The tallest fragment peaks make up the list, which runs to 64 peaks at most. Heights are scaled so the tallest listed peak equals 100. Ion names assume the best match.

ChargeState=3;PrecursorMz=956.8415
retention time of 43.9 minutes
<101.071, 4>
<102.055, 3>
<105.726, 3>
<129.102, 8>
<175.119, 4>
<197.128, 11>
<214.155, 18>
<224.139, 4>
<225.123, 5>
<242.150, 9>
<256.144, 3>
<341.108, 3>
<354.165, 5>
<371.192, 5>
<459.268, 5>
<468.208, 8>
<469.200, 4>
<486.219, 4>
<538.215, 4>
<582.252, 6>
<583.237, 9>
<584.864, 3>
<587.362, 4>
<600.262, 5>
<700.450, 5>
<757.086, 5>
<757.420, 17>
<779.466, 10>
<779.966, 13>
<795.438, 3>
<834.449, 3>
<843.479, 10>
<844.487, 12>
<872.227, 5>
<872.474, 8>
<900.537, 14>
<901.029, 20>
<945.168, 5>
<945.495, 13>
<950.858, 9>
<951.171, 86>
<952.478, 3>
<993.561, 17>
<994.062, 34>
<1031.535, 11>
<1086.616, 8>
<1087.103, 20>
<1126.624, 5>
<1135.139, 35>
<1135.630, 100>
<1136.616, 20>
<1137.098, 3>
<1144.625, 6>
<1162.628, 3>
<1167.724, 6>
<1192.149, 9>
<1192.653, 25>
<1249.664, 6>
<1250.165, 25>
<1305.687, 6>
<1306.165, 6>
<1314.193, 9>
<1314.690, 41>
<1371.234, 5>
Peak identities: 101.071 = a1+; 102.055 = imm E; 175.119 = y1+; 214.155 = a2+; 224.139 = b2-H2O+; 225.123 = b2-NH3+; 242.150 = b2+; 354.165 = b3-NH3+; 371.192 = b3+; 459.268 = y4+; 468.208 = b4-H2O+; 486.219 = b4+; 582.252 = b5-H2O+; 583.237 = b5-NH3+; 587.362 = y5+; 600.262 = b5+; 700.450 = y6+; 779.466 = y14++; 779.966 = y14++ iso1; 900.537 = y16++; 951.171 = precursor-NH3+++; 993.561 = y18++; 994.062 = y18++ iso1; 1126.624 = y20-NH3++; 1167.724 = y11+; 1192.149 = y21++; 1192.653 = y21++ iso1; 1249.664 = y22++; 1314.193 = y23++
Sequence: QLEDNPWADIESRFPIGTVIKGQVR
Conf.: very strong
Modified residues: none; Calculated mass: 2867.4930 Da; Error: +3.4 ppm; Share of listed intensity explained: 43%; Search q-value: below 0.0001; Source protein: 30S ribosomal protein S1 (Amuc_0247, B2UME1); Residues: 342-366; Organism: Akkermansia muciniphila; Measured neutral mass: 2867.503 Da; Stretches of unproven order: Q1-L2, P6-W7, A8-D9, I10-E11, S12-F14, P15-V19, G22-V24

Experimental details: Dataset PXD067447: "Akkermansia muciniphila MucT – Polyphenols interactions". Taxonomy: Akkermansia muciniphila ATCC BAA-835. Recorded for this sample: strain: MucT (ATCC BAA-835); material: cells; medium: basal medium; treatment: vehicle control; time: 21 h. The protease here was trypsin. The instrument was Orbitrap Exploris 480, and the fragmentation method was HCD.